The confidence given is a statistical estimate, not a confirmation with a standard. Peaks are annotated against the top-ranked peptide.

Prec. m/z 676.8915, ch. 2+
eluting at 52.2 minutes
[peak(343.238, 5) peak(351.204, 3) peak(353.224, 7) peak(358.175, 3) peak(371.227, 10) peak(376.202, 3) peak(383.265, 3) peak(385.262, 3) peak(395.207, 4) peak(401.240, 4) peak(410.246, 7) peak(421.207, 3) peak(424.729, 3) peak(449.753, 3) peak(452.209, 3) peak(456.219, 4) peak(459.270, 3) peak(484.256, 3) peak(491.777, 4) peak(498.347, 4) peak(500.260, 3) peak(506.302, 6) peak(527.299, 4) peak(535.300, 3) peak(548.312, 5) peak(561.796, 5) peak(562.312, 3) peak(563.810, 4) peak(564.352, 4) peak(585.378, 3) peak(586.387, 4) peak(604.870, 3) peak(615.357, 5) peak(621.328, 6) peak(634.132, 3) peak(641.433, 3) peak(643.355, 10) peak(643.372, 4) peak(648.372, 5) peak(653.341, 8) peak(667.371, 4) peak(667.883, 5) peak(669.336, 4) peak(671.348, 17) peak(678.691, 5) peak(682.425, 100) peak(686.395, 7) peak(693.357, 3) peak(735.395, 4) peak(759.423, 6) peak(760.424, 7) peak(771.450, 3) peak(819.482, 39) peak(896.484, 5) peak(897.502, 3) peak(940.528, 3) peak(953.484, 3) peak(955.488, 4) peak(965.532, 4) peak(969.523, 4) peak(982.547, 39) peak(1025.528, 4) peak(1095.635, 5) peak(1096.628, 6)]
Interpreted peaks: 353.224 = b4-H2O, 371.227 = b4, 385.262 = y3, 401.240 = y7-H2O^2, 410.246 = y7^2, 491.777 = y8^2, 498.347 = y4, 527.299 = internal IIYH, 548.312 = y9^2, 585.378 = y5, 604.870 = y10^2, 643.355 = a6, 648.372 = y11^2, 653.341 = b6-H2O, 667.883 = p-H2O^2, 671.348 = b6, 682.425 = y6, 819.482 = y7, 965.532 = y8-NH3, 982.547 = y8, 1095.635 = y9
First choice: GSIIYHPSLLPR
Posterior probability: 0.95
Next best: -
Modifications: none
Formula: C63H101N17O16
Calculated monoisotopic mass: 1351.7612 Da
Intensity explained: 63%
Bonds covered: 9 of 11
Precursor neutral mass: 1351.768 Da
Specificity: one end was not made by the enzyme

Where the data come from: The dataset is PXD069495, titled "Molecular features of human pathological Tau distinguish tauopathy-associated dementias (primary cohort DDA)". The sample under study is from Homo sapiens. Sample conditions: material: cerebral cortex; clinical group: chronic traumatic encephalopathy; extract: sarkosyl-insoluble fraction. Digestion: trypsin. The mass spectrometer was timsTOF Pro.